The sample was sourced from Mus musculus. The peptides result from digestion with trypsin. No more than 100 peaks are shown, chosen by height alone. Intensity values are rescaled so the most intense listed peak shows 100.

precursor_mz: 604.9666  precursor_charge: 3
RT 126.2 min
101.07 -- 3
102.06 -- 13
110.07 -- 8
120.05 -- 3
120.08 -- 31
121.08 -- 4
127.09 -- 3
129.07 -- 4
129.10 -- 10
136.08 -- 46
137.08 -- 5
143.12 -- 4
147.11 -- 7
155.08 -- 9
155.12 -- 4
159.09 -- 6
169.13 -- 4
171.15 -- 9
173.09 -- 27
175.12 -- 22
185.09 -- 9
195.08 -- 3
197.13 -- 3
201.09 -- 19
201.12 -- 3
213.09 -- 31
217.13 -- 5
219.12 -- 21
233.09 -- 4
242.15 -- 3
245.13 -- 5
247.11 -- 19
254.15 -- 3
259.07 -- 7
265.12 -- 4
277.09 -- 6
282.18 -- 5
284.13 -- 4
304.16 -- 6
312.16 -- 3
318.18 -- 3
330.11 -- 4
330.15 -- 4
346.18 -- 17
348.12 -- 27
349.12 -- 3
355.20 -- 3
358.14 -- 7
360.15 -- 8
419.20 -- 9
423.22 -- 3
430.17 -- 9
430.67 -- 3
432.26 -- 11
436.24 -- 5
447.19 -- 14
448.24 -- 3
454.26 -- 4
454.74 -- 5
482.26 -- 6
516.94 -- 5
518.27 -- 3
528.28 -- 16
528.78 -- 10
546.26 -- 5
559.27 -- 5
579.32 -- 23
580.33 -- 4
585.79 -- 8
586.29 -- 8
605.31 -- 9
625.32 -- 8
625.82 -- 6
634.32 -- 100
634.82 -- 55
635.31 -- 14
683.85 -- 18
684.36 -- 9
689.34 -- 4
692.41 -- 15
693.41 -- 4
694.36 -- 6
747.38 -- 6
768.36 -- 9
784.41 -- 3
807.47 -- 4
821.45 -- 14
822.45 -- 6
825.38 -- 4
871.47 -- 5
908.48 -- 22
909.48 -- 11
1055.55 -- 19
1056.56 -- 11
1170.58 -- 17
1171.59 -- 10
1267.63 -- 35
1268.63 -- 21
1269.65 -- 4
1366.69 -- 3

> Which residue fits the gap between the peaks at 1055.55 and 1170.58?
Observed 115.03, residue mass 115.03, matched to aspartate (D).

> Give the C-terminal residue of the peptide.
Arginine (R).

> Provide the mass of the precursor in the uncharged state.
M = (m/z − 1.00728) × 3 = 1811.878 Da.

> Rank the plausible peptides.
AEM(+15.99)VVPDFSELFKER
Reliability: 99%

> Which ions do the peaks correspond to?
immonium E at 102.06, immonium F at 120.08, immonium F M+1 at 121.08, int(VP-CO) at 169.13, a2 at 173.09, y1 at 175.12, int(PD-CO) at 185.09, int(VP) at 197.13, b2 at 201.09, int(PD) at 213.09, int(M(+15.99)V-CO) at 219.12, int(M(+15.99)V) at 247.11, int(EM(+15.99)-H2O) at 259.07, int(EM(+15.99)) at 277.09, b3-CH4SO at 284.13, y2 at 304.16, int(VPD) at 312.16, b3-H2O at 330.11, int(M(+15.99)VV) at 346.18, b3 at 348.12, b3 M+1 at 349.12, int(PDF) at 360.15, a4 at 419.20, y3 at 432.26, b4 at 447.19, y7 2+ at 454.74, b5-CH4SO at 482.26, y8 2+ at 528.28, y8 2+ M+1 at 528.78, b5 at 546.26, y4 at 579.32, y4 M+1 at 580.33, y9 2+ at 585.79, y9 2+ M+1 at 586.29, y10-H2O 2+ at 625.32, y10-H2O 2+ M+1 at 625.82, y10 2+ at 634.32, y10 2+ M+1 at 634.82, y11 2+ at 683.85, y5 at 692.41, y6 at 821.45, y6 M+1 at 822.45, y7 at 908.48, y7 M+1 at 909.48, y8 at 1055.55, y8 M+1 at 1056.56, y9 at 1170.58, y9 M+1 at 1171.59, y10 at 1267.63, y10 M+1 at 1268.63, y11 at 1366.69

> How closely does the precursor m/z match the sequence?
Calculation gives m/z 604.9661, hence an error of +0.9 ppm.

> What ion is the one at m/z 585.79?
You are looking at y9 2+ at m/z 585.79, which corresponds to the last 9 residues (DFSELFKER), charge 2+.

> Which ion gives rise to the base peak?
mz=634.32; ion=y10 2+; description=the last 10 residues (PDFSELFKER), charge 2+

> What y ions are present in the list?
y1, y2, y3, y4, y5, y6, y7, y8, y9, y10 and y11.